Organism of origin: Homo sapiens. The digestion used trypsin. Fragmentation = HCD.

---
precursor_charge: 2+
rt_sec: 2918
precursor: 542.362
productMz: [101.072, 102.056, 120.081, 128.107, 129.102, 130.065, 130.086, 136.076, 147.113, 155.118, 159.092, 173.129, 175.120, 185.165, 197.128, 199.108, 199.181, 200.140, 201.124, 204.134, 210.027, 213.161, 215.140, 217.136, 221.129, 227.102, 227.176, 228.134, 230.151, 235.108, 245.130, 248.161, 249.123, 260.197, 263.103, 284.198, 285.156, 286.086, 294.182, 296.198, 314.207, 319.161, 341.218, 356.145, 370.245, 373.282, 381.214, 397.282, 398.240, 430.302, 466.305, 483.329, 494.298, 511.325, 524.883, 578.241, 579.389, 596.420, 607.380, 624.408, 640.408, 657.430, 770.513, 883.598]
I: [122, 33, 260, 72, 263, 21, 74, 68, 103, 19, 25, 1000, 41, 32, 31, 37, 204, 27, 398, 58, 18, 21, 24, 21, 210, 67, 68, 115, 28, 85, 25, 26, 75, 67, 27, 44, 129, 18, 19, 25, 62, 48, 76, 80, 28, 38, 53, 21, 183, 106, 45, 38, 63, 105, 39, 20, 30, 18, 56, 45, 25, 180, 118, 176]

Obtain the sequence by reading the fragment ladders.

The precursor appears at m/z 542.362 with charge 2+; its neutral mass is 1082.709 Da.

The y ions, taken from the C-terminus, build up from water plus a proton (19.018):
y1 147.113: +128.095 = K
y2 260.197: +113.084 = L/I
y3 373.282: +113.085 = L/I
y4 430.302: +57.020 = G
y6 657.430: +227.128 = a gap (could be A + R, or L/I + N, or Q + V, in either order)
y7 770.513: +113.083 = L/I
y8 883.598: +113.085 = L/I
Between the last y ion and the whole peptide (MH+): 200.12 = a gap (could be L/I + S, or T + V, in either order)

b series, read from the N-terminus, beginning at a proton (1.007):
b2 201.124: +200.117 = a gap (could be L/I + S, or T + V, in either order)
b3 314.207: +113.083 = L/I

Reading, N- to C-terminus: [200.117 Da]LL[227.128 Da]GLLK (unresolved stretches are given as masses). L is written for L/I.

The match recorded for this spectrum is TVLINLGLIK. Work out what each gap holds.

- TV: calculated 200.116, observed 200.117
- NL: calculated 227.127, observed 227.128
Its calculated mass is 1082.706 Da, and the precursor gives 1082.709.

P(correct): 99%
Labelled peaks:
147.113,y1
260.197,y2
373.282,y3
430.302,y4
657.430,y6
770.513,y7
883.598,y8
201.124,b2
314.207,b3
129.102,y1-H2O
130.086,y1-NH3
640.408,y6-NH3
296.198,b3-H2O
173.129,a2
185.165,internal-VL-CO
199.181,internal-LI-CO
200.140,internal-IN-CO
213.161,internal-VL
227.176,internal-LI
228.134,internal-IN
284.198,internal-LGL
285.156,internal-NLG
341.218,internal-LIN
397.282,internal-LGLI
398.240,internal-INLG